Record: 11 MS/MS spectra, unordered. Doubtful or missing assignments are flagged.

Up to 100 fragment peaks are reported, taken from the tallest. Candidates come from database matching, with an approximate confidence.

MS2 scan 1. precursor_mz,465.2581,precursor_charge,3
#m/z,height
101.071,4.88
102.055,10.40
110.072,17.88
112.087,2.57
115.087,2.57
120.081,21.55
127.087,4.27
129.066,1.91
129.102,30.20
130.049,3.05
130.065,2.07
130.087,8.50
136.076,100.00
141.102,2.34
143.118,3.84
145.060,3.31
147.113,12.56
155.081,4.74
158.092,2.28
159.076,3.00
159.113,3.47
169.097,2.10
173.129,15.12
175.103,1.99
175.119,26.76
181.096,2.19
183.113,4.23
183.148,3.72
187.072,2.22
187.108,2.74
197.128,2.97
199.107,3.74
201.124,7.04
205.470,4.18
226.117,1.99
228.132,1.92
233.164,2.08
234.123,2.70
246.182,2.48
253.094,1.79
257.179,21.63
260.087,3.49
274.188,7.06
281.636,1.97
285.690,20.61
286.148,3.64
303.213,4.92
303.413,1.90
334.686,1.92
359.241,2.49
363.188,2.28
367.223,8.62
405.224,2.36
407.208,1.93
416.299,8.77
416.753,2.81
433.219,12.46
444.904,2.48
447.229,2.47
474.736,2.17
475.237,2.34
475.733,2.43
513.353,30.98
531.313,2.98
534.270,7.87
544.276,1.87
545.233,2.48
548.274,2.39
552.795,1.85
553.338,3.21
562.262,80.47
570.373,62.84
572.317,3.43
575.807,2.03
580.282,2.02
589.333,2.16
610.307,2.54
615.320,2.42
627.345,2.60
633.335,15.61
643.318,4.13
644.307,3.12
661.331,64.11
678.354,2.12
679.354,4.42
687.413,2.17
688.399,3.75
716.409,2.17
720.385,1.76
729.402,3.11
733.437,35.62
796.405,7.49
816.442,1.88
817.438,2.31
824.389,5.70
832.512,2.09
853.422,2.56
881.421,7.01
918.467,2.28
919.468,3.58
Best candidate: REFEVYGPIKR [confident]
Bond coverage: 9 of 10 | Neutral mass: 1392.752 Da
Peaks accounted for:
m/z 102.055: immonium E
m/z 112.087: immonium R-NH3
m/z 120.081: immonium F
m/z 127.087: int(GP-CO)
m/z 136.076: immonium Y
m/z 155.081: int(GP)
m/z 158.092: y1-NH3
m/z 175.119: y1
m/z 257.179: y4^2+
m/z 281.636: b4^2+
m/z 285.690: y5^2+
m/z 286.148: b2
m/z 303.213: y2
m/z 367.223: y6^2+
m/z 405.224: a3
m/z 416.299: y3
m/z 416.753: y7^2+
m/z 433.219: b3
m/z 513.353: y4
m/z 534.270: a4
m/z 545.233: b4-NH3
m/z 553.338: y5-NH3
m/z 562.262: b4
m/z 570.373: y5
m/z 633.335: a5
m/z 643.318: b5-H2O
m/z 644.307: b5-NH3
m/z 661.331: b5
m/z 716.409: y6-NH3
m/z 733.437: y6
m/z 796.405: a6
m/z 824.389: b6
m/z 832.512: y7
m/z 853.422: a7
m/z 881.421: b7

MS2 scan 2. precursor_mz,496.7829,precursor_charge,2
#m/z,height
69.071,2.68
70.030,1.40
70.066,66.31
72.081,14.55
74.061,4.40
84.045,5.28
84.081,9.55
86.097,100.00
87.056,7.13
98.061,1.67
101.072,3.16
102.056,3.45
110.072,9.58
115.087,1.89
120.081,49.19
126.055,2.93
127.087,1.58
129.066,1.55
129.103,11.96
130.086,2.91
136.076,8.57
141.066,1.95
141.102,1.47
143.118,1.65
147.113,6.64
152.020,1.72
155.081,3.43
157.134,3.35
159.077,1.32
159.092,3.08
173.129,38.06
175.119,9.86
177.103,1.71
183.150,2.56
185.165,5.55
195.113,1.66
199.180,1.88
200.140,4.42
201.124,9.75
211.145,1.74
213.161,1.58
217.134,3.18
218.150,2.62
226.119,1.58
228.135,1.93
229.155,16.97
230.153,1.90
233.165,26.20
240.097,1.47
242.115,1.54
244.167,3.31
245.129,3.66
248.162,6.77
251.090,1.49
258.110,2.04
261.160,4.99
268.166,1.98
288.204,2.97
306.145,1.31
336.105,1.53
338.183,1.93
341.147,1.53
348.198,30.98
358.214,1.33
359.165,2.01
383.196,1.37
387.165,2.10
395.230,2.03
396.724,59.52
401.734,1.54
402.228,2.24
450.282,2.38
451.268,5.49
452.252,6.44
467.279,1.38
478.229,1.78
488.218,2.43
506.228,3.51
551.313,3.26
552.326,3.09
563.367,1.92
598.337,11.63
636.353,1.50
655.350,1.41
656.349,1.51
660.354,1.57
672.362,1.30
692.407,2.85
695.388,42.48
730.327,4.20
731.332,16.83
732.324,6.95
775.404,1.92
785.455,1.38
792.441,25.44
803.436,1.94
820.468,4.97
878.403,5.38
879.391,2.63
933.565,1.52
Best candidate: SLPPFIYR [confident]
Bond coverage: 6 of 7 | Neutral mass: 991.551 Da
Peaks accounted for:
m/z 70.066: immonium P
m/z 86.097: immonium L/I
m/z 120.081: immonium F
m/z 136.076: immonium Y
m/z 173.129: a2
m/z 175.119: y1
m/z 183.150: int(LP-CO)
m/z 195.113: int(PP)
m/z 201.124: b2
m/z 211.145: int(LP)
m/z 217.134: int(PF-CO)
m/z 233.165: int(FI-CO)
m/z 245.129: int(PF)
m/z 261.160: int(FI)
m/z 338.183: y2
m/z 348.198: y5^2+
m/z 358.214: int(PFI)
m/z 395.230: b4
m/z 396.724: y6^2+
m/z 451.268: y3
m/z 598.337: y4
m/z 695.388: y5
m/z 792.441: y6

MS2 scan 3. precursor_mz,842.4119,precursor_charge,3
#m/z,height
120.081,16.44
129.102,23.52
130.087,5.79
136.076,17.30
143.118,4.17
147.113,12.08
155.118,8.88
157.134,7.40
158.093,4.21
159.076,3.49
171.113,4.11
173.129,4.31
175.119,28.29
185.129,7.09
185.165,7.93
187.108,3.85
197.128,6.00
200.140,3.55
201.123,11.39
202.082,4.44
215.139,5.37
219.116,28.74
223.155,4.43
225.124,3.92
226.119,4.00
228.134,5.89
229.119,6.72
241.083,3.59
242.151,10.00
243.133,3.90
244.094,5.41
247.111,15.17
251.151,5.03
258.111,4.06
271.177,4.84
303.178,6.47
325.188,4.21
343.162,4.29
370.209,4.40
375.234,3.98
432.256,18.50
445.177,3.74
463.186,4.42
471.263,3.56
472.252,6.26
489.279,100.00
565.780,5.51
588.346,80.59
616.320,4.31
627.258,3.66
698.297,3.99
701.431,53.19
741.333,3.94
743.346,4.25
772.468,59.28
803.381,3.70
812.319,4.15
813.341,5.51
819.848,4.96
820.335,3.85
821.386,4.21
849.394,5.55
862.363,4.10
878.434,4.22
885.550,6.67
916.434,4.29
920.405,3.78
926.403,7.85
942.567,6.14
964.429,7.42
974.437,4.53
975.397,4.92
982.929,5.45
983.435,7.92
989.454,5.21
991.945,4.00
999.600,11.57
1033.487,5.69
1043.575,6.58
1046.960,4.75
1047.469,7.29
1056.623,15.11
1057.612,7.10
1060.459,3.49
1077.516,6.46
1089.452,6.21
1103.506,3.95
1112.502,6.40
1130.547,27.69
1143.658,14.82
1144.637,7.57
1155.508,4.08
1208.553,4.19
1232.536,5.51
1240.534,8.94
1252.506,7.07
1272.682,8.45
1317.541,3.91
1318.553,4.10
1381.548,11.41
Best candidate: no peptide assigned
Neutral mass: 2524.214 Da

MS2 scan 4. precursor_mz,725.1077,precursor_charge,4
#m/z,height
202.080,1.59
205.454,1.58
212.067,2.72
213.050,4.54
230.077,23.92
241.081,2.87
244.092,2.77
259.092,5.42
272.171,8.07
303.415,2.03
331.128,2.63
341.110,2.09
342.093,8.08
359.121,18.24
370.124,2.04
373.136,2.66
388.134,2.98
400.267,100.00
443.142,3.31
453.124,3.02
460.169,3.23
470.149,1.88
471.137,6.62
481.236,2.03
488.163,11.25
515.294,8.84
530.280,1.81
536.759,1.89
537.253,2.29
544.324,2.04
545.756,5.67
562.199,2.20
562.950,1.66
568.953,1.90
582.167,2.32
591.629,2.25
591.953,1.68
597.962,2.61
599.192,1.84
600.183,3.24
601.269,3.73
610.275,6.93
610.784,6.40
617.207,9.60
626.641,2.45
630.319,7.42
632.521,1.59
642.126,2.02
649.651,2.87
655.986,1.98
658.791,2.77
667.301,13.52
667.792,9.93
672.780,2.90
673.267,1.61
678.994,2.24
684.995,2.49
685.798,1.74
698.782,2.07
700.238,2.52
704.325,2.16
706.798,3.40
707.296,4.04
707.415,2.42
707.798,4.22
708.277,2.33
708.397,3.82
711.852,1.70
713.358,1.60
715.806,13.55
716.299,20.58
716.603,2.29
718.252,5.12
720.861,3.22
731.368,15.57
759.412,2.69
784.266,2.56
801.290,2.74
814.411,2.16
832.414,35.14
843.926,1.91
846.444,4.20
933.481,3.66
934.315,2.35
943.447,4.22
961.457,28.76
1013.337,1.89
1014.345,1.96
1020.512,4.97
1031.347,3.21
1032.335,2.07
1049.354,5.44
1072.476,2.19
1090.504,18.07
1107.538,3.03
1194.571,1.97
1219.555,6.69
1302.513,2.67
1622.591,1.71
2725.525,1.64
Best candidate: no confident match
Neutral mass: 2896.402 Da

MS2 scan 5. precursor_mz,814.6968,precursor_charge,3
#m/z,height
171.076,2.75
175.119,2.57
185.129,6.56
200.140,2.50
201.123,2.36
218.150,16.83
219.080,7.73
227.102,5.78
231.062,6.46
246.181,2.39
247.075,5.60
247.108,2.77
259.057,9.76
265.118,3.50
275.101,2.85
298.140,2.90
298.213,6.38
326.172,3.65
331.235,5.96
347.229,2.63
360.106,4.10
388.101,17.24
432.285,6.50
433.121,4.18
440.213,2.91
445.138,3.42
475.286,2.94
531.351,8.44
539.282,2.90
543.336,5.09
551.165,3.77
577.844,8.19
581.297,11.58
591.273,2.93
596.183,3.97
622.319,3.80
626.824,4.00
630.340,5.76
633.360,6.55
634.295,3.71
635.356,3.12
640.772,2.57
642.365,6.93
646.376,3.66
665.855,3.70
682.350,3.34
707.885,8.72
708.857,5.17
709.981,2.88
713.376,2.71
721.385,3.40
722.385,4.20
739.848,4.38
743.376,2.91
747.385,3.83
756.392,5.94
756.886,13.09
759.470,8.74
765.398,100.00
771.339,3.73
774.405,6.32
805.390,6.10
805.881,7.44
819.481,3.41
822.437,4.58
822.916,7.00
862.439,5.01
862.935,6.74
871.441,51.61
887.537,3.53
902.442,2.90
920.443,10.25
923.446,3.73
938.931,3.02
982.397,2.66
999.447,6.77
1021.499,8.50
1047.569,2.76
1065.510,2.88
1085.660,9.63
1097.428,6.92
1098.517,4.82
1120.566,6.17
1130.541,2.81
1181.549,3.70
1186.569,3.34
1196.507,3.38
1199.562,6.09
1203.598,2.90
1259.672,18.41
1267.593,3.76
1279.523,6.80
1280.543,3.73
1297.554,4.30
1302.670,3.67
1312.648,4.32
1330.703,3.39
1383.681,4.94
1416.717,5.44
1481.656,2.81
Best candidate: unknown
Neutral mass: 2441.069 Da

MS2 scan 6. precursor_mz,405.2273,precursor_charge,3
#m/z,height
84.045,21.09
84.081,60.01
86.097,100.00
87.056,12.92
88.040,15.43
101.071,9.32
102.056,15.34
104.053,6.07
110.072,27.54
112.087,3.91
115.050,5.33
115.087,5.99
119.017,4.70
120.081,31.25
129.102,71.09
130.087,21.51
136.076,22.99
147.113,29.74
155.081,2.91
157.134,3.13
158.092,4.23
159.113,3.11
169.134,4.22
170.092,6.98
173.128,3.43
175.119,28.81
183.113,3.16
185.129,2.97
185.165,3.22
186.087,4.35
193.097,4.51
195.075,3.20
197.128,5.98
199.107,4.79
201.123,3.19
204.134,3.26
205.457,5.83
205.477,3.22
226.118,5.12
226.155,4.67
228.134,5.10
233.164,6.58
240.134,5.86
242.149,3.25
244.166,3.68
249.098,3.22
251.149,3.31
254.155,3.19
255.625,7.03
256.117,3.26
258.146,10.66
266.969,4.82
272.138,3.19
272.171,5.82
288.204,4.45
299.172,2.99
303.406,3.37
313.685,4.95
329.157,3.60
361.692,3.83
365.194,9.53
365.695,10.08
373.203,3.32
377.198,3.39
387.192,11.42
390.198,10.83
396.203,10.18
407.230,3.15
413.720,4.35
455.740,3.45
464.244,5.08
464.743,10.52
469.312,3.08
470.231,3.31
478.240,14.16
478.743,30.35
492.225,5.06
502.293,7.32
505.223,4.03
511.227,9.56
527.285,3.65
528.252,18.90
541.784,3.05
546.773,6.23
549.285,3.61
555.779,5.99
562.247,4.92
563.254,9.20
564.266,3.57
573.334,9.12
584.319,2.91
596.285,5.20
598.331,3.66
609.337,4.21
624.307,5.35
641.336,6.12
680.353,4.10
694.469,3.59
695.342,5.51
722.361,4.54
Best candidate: QRQDLANLQK [probable]
Bond coverage: 4 of 9 | Neutral mass: 1212.660 Da
Peaks accounted for:
m/z 84.045: immonium Q-NH3
m/z 84.081: immonium K-NH3
m/z 86.097: immonium L/I
m/z 87.056: immonium N
m/z 88.040: immonium D
m/z 101.071: a1
m/z 112.087: immonium R-NH3
m/z 129.102: y1-H2O
m/z 130.087: y1-NH3
m/z 147.113: y1
m/z 255.625: b4-H2O^2+
m/z 256.117: b4-NH3^2+
m/z 258.146: y2-NH3
m/z 299.172: int(LAN)
m/z 396.203: b3-NH3
m/z 502.293: y4
m/z 511.227: b4-NH3
m/z 528.252: b4
m/z 573.334: y5
m/z 624.307: b5-NH3
m/z 641.336: b5
m/z 695.342: b6-NH3

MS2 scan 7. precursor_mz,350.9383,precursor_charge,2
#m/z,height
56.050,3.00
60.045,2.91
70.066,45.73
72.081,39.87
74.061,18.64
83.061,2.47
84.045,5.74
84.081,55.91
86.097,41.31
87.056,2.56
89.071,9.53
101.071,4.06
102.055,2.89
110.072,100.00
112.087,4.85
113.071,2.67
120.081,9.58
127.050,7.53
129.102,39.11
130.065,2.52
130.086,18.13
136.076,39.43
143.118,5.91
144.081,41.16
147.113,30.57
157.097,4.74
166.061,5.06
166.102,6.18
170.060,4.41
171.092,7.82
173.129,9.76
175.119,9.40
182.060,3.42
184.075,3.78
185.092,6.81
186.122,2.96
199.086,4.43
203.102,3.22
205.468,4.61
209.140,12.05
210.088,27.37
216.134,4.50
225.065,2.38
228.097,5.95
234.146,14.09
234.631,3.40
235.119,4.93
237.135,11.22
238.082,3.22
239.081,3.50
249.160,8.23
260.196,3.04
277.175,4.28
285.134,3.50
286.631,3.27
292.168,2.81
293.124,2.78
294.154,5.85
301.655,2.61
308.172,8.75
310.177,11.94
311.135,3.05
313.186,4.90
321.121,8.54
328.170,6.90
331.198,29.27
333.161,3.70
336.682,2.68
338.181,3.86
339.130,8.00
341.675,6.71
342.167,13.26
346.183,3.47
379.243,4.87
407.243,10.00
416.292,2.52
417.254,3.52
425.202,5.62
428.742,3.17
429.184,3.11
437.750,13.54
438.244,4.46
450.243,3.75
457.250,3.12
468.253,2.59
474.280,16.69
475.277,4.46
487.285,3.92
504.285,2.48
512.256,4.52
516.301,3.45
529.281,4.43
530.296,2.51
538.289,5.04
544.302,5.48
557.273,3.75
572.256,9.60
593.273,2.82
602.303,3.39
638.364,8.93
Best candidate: unknown
Neutral mass: 699.862 Da

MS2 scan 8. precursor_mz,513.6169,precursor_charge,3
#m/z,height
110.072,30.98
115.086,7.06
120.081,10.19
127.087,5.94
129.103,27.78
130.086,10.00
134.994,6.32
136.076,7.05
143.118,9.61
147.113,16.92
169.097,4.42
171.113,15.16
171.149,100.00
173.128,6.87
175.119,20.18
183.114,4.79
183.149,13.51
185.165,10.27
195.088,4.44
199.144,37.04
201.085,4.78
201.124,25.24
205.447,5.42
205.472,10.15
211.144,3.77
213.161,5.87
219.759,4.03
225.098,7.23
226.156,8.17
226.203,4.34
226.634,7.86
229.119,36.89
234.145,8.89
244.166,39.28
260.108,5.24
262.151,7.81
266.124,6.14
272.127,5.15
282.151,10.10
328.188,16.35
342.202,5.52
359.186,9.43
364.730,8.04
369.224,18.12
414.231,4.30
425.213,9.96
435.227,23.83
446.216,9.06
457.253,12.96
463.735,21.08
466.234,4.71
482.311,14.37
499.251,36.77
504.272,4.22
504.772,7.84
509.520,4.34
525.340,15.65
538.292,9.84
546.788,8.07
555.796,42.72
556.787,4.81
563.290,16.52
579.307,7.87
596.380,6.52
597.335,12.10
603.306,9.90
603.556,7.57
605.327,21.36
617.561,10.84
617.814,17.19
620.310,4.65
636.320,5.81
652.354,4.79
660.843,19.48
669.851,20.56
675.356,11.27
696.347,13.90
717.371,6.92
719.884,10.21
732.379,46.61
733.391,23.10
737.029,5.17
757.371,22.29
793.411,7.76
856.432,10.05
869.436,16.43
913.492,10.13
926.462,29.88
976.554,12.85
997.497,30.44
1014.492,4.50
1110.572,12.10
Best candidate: unknown
Neutral mass: 1537.829 Da

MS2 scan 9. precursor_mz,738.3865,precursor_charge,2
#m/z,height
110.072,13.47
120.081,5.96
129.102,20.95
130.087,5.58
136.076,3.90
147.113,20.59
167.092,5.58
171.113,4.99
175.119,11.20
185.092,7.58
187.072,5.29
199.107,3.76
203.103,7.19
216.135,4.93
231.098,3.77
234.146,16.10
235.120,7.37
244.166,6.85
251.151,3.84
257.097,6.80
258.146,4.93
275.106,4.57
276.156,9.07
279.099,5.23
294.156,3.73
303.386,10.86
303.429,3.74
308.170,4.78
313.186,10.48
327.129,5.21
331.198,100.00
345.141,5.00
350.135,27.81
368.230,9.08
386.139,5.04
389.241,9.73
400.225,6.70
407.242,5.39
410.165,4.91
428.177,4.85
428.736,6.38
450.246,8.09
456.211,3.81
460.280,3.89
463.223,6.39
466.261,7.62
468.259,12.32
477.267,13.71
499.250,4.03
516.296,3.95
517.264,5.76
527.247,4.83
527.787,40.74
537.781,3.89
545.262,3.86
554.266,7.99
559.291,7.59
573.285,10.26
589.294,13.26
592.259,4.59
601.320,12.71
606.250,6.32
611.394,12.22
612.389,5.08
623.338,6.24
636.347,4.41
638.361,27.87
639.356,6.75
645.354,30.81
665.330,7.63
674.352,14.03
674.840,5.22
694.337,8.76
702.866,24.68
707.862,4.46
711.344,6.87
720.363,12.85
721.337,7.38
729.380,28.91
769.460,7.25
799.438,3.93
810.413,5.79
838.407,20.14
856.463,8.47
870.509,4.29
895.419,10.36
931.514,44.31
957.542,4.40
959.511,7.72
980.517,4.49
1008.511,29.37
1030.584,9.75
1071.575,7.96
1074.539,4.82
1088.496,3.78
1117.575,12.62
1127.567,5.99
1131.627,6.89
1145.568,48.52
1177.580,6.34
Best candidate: unidentified
Neutral mass: 1474.758 Da

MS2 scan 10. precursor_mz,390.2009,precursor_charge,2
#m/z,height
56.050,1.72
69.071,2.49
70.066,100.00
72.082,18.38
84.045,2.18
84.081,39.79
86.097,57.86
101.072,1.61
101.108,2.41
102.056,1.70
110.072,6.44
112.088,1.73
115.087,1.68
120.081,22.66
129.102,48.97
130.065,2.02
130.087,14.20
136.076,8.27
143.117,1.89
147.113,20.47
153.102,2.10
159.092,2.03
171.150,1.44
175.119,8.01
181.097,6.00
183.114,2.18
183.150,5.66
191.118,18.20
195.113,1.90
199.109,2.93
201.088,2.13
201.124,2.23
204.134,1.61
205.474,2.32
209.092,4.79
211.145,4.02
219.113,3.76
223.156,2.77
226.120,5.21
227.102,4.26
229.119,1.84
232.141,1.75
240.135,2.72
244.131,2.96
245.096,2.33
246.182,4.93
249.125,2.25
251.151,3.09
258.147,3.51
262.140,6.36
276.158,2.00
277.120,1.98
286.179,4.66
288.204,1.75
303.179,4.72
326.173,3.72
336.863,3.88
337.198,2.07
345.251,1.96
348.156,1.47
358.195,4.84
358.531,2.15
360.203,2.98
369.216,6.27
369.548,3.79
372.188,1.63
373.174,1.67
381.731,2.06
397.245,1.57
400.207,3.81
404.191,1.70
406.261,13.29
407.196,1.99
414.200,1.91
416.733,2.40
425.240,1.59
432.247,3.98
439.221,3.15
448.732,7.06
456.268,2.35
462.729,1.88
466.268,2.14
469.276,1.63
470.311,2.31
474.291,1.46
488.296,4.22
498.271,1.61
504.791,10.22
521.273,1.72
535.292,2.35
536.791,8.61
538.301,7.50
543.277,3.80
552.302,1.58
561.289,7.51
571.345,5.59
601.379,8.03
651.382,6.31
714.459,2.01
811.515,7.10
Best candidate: no peptide assigned
Neutral mass: 778.387 Da

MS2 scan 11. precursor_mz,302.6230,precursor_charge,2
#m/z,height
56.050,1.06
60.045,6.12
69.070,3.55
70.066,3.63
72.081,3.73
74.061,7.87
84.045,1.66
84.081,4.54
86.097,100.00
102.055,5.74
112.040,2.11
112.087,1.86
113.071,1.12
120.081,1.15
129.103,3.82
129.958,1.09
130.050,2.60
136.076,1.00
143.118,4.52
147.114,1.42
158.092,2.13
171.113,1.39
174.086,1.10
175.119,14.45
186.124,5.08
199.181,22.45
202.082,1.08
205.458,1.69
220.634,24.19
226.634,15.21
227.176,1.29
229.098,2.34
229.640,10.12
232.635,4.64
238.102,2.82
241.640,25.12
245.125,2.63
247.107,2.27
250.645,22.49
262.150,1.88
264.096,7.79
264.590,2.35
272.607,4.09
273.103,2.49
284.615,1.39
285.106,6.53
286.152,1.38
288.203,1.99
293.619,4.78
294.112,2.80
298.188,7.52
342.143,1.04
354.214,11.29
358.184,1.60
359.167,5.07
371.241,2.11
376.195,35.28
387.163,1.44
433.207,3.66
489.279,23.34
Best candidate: unidentified
Neutral mass: 603.231 Da

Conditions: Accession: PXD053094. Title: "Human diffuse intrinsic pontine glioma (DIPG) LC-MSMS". organism=Homo sapiens. Sample details: material: anti-Flag immunoprecipitate from whole-cell lysate; extract: Flag affinity pull-down, SDS-PAGE gel bands. The protein sample was treated with trypsin for digestion. Acquisition details: instrument Q Exactive HF, fragmentation HCD.